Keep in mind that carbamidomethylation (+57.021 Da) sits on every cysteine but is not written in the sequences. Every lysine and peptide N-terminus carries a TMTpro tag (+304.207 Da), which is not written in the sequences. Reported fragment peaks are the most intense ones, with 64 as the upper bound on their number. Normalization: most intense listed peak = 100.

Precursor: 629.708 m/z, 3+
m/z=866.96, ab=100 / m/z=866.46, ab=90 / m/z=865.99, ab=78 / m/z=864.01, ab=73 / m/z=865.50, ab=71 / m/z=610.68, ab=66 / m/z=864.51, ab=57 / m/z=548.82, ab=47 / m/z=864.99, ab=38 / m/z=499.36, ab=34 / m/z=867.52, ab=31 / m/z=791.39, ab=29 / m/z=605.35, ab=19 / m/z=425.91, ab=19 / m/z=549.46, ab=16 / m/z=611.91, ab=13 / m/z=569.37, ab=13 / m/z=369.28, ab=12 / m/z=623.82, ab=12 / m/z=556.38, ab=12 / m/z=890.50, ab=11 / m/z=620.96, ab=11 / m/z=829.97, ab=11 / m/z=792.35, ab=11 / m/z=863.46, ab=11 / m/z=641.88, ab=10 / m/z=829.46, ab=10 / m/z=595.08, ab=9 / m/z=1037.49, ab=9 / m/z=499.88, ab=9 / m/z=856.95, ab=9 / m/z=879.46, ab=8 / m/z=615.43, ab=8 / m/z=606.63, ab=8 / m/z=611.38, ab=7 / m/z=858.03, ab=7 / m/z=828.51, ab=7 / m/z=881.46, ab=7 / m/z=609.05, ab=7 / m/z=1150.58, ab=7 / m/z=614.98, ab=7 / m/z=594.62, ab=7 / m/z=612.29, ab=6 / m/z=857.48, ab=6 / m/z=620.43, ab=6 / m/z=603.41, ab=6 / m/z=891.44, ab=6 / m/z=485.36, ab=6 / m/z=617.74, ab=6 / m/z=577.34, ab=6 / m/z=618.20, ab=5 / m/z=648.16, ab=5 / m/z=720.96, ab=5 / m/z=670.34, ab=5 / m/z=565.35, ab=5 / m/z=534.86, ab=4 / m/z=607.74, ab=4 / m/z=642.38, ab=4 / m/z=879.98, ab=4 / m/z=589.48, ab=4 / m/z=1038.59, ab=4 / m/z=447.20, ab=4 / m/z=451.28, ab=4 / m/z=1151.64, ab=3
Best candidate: KLFVWGTGTGGR - 0.99
PTMs: only the fixed ones; Monoisotopic mass: 1886.1023 Da; Intensity explained: 23%; Cleavages seen: 8 of 11; Taxon: Streptomyces formicae; Precursor neutral mass: 1886.102 Da; Order not shown by the fragments: G6-T7, G8-G10
Interpreted peaks:
b1 2+	369.28
b2 2+	425.91
y5	447.20
b3 2+	499.36
b4 2+	548.82
y7	605.35
p-H2O 3+	623.82
b5 2+	641.88
b7 2+	720.96
y8	791.39
y8 13C	792.35
b10 2+	828.51
b11 2+	856.95
y9	890.50
y9 13C	891.44
y10	1037.49
y10 13C	1038.59
y11	1150.58
y11 13C	1151.64

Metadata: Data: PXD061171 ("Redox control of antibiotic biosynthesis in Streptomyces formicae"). Taxon: Streptomyces formicae. The sample: material: whole-cell biomass; medium: SFM agar; time: 5 days growth. The peptides come from proteins digested with trypsin. The instrument was Orbitrap Eclipse, and the fragmentation method was CID. MS2 resolution: low (0.5 m/z tolerance).